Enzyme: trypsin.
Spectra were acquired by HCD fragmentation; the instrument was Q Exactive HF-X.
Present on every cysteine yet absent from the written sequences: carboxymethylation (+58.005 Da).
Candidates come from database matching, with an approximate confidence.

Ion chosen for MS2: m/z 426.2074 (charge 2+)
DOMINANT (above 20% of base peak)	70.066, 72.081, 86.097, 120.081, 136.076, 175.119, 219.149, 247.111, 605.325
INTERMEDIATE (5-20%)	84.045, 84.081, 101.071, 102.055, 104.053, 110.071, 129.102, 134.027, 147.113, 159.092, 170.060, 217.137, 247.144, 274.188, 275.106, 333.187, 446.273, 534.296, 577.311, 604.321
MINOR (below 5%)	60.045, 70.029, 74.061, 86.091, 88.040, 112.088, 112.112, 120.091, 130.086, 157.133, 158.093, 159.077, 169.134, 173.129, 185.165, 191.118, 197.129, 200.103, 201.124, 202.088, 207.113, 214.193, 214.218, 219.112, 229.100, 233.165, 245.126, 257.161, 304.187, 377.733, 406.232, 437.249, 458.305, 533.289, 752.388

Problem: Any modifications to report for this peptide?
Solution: No, none to report.

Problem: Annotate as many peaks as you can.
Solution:
175.119 y1
333.187 y3
446.273 y4
577.311 y5
275.106 b2
158.093 y1-17
245.126 y2-17
134.027 a1
247.111 a2
60.045 immonium S
86.097 immonium L/I
104.053 immonium M
112.088 immonium R-17

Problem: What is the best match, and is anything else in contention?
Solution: CIMLASR (confidence 95%)

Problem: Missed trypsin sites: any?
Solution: None present.

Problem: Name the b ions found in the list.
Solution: b2.

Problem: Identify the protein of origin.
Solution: WD repeat-containing protein 7 (Wdr7, Q920I9, Mus musculus), residues 552 to 558; the same sequence is also encoded elsewhere (other genes: 3).